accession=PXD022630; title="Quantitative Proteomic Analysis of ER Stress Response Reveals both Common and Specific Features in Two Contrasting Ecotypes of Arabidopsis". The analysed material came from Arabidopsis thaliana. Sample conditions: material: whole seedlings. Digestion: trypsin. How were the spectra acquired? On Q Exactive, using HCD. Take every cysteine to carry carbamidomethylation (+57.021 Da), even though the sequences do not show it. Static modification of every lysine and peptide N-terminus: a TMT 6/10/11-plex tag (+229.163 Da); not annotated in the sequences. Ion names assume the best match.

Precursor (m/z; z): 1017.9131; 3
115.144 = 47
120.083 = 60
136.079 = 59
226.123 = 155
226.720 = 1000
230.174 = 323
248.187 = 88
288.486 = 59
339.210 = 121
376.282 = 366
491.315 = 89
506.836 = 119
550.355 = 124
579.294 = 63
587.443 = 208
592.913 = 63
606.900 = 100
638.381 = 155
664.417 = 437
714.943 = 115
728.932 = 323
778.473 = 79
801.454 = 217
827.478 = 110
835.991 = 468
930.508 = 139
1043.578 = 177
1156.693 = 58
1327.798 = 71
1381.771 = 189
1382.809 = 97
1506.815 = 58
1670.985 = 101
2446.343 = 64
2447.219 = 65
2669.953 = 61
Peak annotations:
  835.991 b11^2
  664.417 b8^2
  376.282 y1
  230.174 whole tag
  728.932 b9^2
  801.454 y4
  587.443 b1
  1381.771 y9
  1043.578 y6
  226.123 int PQ
  638.381 y3
  930.508 y5
  550.355 b6^2
  339.210 int PQL
  506.836 b5^2
  827.478 b11-NH3^2
  1670.985 b11
  606.900 b7^2
  491.315 y2
  778.473 b10^2
  1327.798 b8
  2447.219 y19-H2O
  120.083 Imm-F
  136.079 Imm-Y
  1156.693 y7
Suggested sequence: KPTLNSLDEVDPQLLEYFDK (99%)
Modifications: only the fixed ones; Elemental formula: C131[13C]12H226N27[15N]3O42; Theoretical neutral mass: 3050.6785 Da; Error: +12.8 ppm; Measured neutral mass: 3050.717 Da